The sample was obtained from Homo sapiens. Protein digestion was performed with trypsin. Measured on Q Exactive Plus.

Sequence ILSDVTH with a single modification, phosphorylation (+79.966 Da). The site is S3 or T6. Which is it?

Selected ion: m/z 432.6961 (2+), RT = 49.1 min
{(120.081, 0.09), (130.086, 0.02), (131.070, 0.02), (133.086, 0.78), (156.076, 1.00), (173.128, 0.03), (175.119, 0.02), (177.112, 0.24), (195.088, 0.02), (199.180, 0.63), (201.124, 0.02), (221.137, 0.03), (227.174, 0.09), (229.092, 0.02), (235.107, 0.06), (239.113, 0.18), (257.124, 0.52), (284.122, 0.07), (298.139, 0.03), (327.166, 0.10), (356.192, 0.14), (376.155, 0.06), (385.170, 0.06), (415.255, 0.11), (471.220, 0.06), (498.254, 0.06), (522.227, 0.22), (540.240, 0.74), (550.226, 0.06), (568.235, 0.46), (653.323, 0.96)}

S3 is the modified position, so the peptide reads ILS(ph)DVTH. y2+ at 257.124, y3+ at 356.192 and y4+ at 471.220 will fit S3 but will not fit T6.

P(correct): 99%
Annotated peaks: 156.076 [y1+ +H]; 257.124 [y2+ +T]; 356.192 [y3+ +V]; 471.220 [y4+ +D]; 376.155 [y6++ +LS(ph)]; 227.174 [b2+ +IL]; 239.113 [y2-H2O+]; 540.240 [y5-H3PO4+]; 653.323 [y6-H3PO4+]; 327.166 [y6-H3PO4++]; 199.180 [a2+]; 173.128 [int VT-CO]; 201.124 [int VT]